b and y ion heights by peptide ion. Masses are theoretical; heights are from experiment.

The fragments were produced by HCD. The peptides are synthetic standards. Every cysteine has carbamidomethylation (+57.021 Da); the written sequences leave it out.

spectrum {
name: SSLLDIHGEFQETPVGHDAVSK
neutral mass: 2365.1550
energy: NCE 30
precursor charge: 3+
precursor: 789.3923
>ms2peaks
(147.1128, 99)[y1+]  (175.0713, 106)[b2+]  (234.1448, 181)[y2+]  (288.1554, 185)[b3+]  (333.2133, 23)[y3+]
(357.1825, 49)[y7++]  (401.2395, 52)[b4+]  (404.2504, 79)[y4+]  (406.7167, 20)[y8++]  (455.2431, 562)[y9++]
(505.7669, 204)[y10++]  (516.2664, 160)[b5+]  (519.2773, 85)[y5+]  (550.2745, 34)[b10++]  (614.3038, 72)[b11++]
(629.3505, 43)[b6+]  (656.3362, 122)[y6+]  (678.8251, 78)[b12++]  (707.8517, 29)[y13++]  (713.3577, 348)[y7+]
(729.3490, 44)[b13++]  (766.4094, 106)[b7+]  (800.8837, 77)[y15++]  (812.4261, 144)[y8+]  (823.4308, 40)[b8+]
(869.4132, 227)[y16++]  (909.4789, 1000)[y9+]  (924.4498, 48)[b17++]  (925.9552, 69)[y17++]  (952.4734, 146)[b9+]
(981.9633, 40)[b18++]  (983.4687, 172)[y18++]  (1010.5266, 124)[y10+]  (1017.4818, 34)[b19++]  (1040.0107, 109)[y19++]
(1067.0160, 31)[b20++]  (1096.5527, 57)[y20++]  (1099.5419, 149)[b10+]  (1139.5691, 85)[y11+]  (1227.6005, 109)[b11+]
(1356.6431, 114)[b12+]  (1457.6907, 75)[b13+]  (1600.7601, 29)[y15+]
}

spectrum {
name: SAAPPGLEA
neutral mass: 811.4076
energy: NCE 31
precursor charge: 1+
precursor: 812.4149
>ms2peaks
(159.0764, 9)[b2+]  (230.1135, 28)[b3+]  (327.1663, 22)[b4+]  (424.2191, 11)[b5+]  (486.2558, 127)[y5+]
(583.3086, 1000)[y6+]  (594.3246, 56)[b7+]  (654.3457, 43)[y7+]  (723.3672, 18)[b8+]
}

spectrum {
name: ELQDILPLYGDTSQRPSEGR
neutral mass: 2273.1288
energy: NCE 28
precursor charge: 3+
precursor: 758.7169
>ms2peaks
(175.1190, 7)[y1+]  (232.1404, 25)[y2+]  (243.1339, 25)[b2+]  (371.1925, 19)[b3+]  (486.2195, 63)[b4+]
(509.2572, 54)[y9++]  (545.2678, 14)[y5+]  (566.7707, 5)[y10++]  (595.2814, 41)[y11++]  (599.3035, 60)[b5+]
(676.8131, 35)[y12++]  (712.3876, 24)[b6+]  (733.3552, 23)[y13++]  (781.8815, 1000)[y14++]  (829.4275, 14)[y7+]
(838.4235, 461)[y15++]  (894.9656, 99)[y16++]  (952.4791, 203)[y17++]  (1016.5084, 76)[y18++]  (1017.5072, 71)[y9+]
}

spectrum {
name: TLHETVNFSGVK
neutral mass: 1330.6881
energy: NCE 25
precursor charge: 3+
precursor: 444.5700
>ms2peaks
(147.1128, 161)[y1+]  (195.6210, 11)[y4++]  (215.1390, 32)[b2+]  (246.1812, 44)[y2+]  (269.1552, 74)[y5++]
(291.6477, 110)[b5++]  (303.2027, 287)[y3+]  (326.1767, 71)[y6++]  (341.1819, 38)[b6++]  (352.1979, 93)[b3+]
(390.2347, 632)[y4+]  (398.2034, 72)[b7++]  (471.7376, 16)[b8++]  (481.2405, 138)[b4+]  (537.3031, 615)[y5+]
(559.2855, 64)[y10++]  (582.2882, 657)[b5+]  (615.8275, 24)[y11++]  (651.3461, 1000)[y6+]  (681.3566, 157)[b6+]
(750.4145, 18)[y7+]  (795.3995, 188)[b7+]  (851.4622, 10)[y8+]  (942.4680, 15)[b8+]  (980.5048, 12)[y9+]
(1086.5215, 6)[b10+]
}

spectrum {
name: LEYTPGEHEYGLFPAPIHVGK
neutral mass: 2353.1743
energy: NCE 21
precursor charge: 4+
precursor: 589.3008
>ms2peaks
(147.1128, 7)[y1+]  (204.1343, 27)[y2+]  (243.1339, 865)[b2+]  (303.2027, 17)[y3+]  (325.7029, 372)[y6++]
(406.1973, 78)[b3+]  (409.7478, 1000)[y8++]  (440.2616, 36)[y4+]  (483.2820, 165)[y9++]  (507.2449, 84)[b4+]
(553.3456, 21)[y5+]  (568.3348, 10)[y11++]  (584.3019, 16)[y16+++]  (616.6528, 326)[y17+++]  (638.7776, 119)[b11++]
(649.8664, 7)[y12++]  (650.3984, 657)[y6+]  (684.6669, 7)[b18+++]  (695.3197, 352)[b12++]  (704.6898, 564)[y19+++]
(721.4355, 87)[y7+]  (747.7040, 71)[y20+++]  (768.8539, 372)[b13++]  (817.3803, 12)[b14++]  (818.4883, 466)[y8+]
(852.8989, 35)[b15++]  (924.4756, 165)[y17++]  (965.5567, 15)[y9+]  (974.9995, 8)[y18++]  (1276.5481, 21)[b11+]
(1389.6321, 35)[b12+]
}

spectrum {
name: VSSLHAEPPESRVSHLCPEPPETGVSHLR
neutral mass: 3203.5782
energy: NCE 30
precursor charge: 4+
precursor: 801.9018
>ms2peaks
(175.1190, 26)[y1+]  (187.1077, 16)[b2+]  (385.2194, 16)[y7++]  (498.2671, 87)[y9++]  (512.2939, 15)[y4+]
(524.2827, 67)[b5+]  (538.6059, 22)[b15+++]  (546.7935, 1000)[y10++]  (576.9544, 16)[y15+++]  (595.3198, 60)[b6+]
(611.3624, 12)[y5+]  (629.6441, 146)[b17+++]  (659.8411, 71)[y12++]  (668.3839, 41)[y6+]  (705.0092, 217)[b19+++]
(724.3624, 154)[b7+]  (737.3602, 68)[b20+++]  (739.8564, 17)[y13++]  (769.4315, 82)[y7+]  (796.3985, 54)[y14++]
(807.4052, 98)[b15++]  (827.7483, 50)[y22+++]  (863.9472, 113)[b16++]  (864.9279, 40)[y15++]  (865.4150, 35)[b24+++]
(894.4415, 23)[y24+++]  (898.4741, 117)[y8+]  (908.4440, 19)[y16++]  (940.1278, 23)[y25+++]  (943.9625, 153)[b17++]
(995.5269, 189)[y9+]  (1047.5105, 26)[b10+]  (1057.0103, 236)[b19++]  (1092.5796, 317)[y10+]  (1318.6750, 69)[y12+]
(1390.6691, 37)[b26++]
}

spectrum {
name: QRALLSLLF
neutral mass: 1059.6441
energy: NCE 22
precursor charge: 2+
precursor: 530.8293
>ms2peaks
(166.0863, 376)[y1+]  (279.1703, 273)[y2+]  (391.7478, 423)[b7++]  (392.2544, 120)[y3+]  (448.2898, 296)[b8++]
(582.3722, 65)[b5+]  (669.4042, 85)[b6+]  (782.4883, 1000)[b7+]  (895.5724, 399)[b8+]
}

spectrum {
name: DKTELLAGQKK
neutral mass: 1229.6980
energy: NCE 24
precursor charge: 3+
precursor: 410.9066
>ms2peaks
(147.1128, 75)[y1+]  (230.6475, 40)[y4++]  (244.1292, 83)[b2+]  (266.1661, 285)[y5++]  (275.2078, 74)[y2+]
(294.1554, 33)[b5++]  (322.7081, 182)[y6++]  (379.2502, 62)[y7++]  (386.2160, 33)[b7++]  (403.2664, 27)[y3+]
(443.7715, 43)[y8++]  (460.2878, 528)[y4+]  (474.2195, 223)[b4+]  (494.2953, 496)[y9++]  (531.3250, 1000)[y5+]
(587.3035, 745)[b5+]  (644.4090, 177)[y6+]  (700.3876, 194)[b6+]  (757.4930, 50)[y7+]
}

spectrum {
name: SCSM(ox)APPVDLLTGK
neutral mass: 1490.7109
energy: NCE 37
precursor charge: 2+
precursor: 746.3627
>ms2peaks
(147.1128, 65)[y1+]  (204.1343, 157)[y2+]  (248.0699, 262)[b2+]  (305.1819, 236)[y3+]  (335.1020, 177)[b3+]
(418.2660, 146)[y4+]  (421.7527, 32)[y8++]  (470.2791, 174)[y9++]  (482.1374, 63)[b4+]  (531.3501, 151)[y5+]
(553.1745, 25)[b5+]  (646.3770, 132)[y6+]  (745.4454, 30)[y7+]  (842.4982, 242)[y8+]  (939.5510, 1000)[y9+]
(1010.5881, 149)[y10+]  (1157.6234, 13)[y11+]  (1244.6555, 27)[y12+]
}

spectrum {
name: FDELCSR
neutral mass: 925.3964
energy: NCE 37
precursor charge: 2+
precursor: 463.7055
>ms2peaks
(175.1190, 262)[y1+]  (262.1510, 237)[y2+]  (263.1026, 459)[b2+]  (268.1365, 9)[y4++]  (392.1452, 65)[b3+]
(422.1816, 618)[y3+]  (535.2657, 699)[y4+]  (664.3083, 1000)[y5+]  (779.3352, 892)[y6+]
}

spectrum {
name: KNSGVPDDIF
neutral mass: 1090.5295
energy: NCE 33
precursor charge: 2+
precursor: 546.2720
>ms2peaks
(166.0863, 876)[y1+]  (243.1452, 74)[b2+]  (279.1703, 69)[y2+]  (292.1635, 5)[b6++]  (330.1772, 60)[b3+]
(387.1987, 24)[b4+]  (394.1973, 3)[y3+]  (407.1905, 15)[b8++]  (463.7325, 10)[b9++]  (486.2671, 835)[b5+]
(583.3198, 14)[b6+]  (606.2770, 171)[y5+]  (698.3468, 59)[b7+]  (813.3737, 1000)[b8+]  (926.4578, 245)[b9+]
}

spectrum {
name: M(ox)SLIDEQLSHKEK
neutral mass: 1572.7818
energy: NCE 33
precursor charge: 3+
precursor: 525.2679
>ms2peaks
(147.1128, 148)[y1+]  (235.0747, 286)[b2+]  (271.1583, 26)[y4++]  (276.1554, 91)[y2+]  (314.6743, 53)[y5++]
(348.1588, 184)[b3+]  (371.2163, 42)[y6++]  (404.2504, 125)[y3+]  (435.2456, 63)[y7++]  (461.2428, 51)[b4+]
(499.7669, 202)[y8++]  (541.3093, 131)[y4+]  (557.2804, 1000)[y9++]  (576.2698, 49)[b5+]  (613.8224, 940)[y10++]
(628.3413, 379)[y5+]  (649.8241, 30)[b11++]  (670.3644, 397)[y11++]  (713.8804, 269)[y12++]  (741.4254, 221)[y6+]
(833.3710, 19)[b7+]  (869.4839, 70)[y7+]  (998.5266, 49)[y8+]  (1113.5535, 162)[y9+]  (1226.6376, 30)[y10+]
}

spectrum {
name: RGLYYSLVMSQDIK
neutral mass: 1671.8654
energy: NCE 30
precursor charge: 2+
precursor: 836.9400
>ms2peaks
(147.1128, 561)[y1+]  (260.1969, 843)[y2+]  (327.2139, 24)[b3+]  (375.2238, 223)[y3+]  (427.2320, 49)[b7++]
(467.2573, 14)[y8++]  (476.7662, 95)[b8++]  (490.2773, 62)[b4+]  (503.2824, 73)[y4+]  (542.2864, 33)[b9++]
(585.8024, 39)[b10++]  (590.3144, 196)[y5+]  (653.3406, 104)[b5+]  (707.3452, 61)[b12++]  (721.3549, 182)[y6+]
(740.3726, 98)[b6+]  (820.4233, 90)[y7+]  (853.4567, 320)[b7+]  (933.5074, 25)[y8+]  (952.5251, 618)[b8+]
(1020.5394, 41)[y9+]  (1083.5656, 377)[b9+]  (1170.5975, 161)[b10+]  (1183.6028, 23)[y10+]  (1298.6561, 122)[b11+]
(1413.6831, 1000)[b12+]  (1526.7672, 148)[b13+]
}